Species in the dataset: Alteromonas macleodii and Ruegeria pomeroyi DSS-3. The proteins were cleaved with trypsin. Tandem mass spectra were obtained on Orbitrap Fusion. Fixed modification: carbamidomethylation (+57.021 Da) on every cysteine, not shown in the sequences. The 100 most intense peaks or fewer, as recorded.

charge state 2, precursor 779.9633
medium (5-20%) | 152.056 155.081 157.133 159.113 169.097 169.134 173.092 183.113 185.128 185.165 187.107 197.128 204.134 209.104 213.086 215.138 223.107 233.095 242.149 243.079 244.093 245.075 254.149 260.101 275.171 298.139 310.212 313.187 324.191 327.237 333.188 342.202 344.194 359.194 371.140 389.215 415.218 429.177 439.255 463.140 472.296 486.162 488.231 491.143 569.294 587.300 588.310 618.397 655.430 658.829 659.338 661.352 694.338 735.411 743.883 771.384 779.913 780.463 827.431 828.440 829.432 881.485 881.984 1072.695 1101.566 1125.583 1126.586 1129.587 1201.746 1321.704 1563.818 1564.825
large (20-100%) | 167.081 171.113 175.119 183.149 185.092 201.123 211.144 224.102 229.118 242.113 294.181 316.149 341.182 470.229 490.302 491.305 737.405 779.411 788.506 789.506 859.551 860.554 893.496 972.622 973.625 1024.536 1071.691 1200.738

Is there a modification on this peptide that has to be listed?
No, nothing to report.

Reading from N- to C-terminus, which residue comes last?
It is lysine (K).

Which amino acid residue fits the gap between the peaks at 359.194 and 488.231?
The match is glutamate (E): gap 129.037, residue mass 129.043.

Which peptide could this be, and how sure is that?
* ATSVEVLAGLKPVFK 99%

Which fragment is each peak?
b2-18 = 155.08; b2 = 173.09; b3-18 = 242.11; LAG internal = 242.15; y2 = 294.18; SVE-18 internal = 298.14; SVE internal = 316.15; EVL-18 internal = 324.19; b4-18 = 341.18; EVL internal = 342.20; PVF internal = 344.19; b4 = 359.19; SVEV internal = 415.22; b5-18 = 470.23; b5 = 488.23; y4 = 490.30; y4+i = 491.31; b6-18 = 569.29; b6 = 587.30; y5 = 618.40; y7 = 788.51; y7+i = 789.51; y8 = 859.55; y8+i = 860.55; y9 = 972.62; y9+i = 973.63; y10 = 1071.69; y10+i = 1072.70; y11 = 1200.74; y11+i = 1201.75

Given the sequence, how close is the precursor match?
The error is -0.6 ppm, given a calculated m/z of 779.9638.

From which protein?
Beta-ketothiolase (bktB, Q5LWU3, Ruegeria pomeroyi), residues 221 to 235.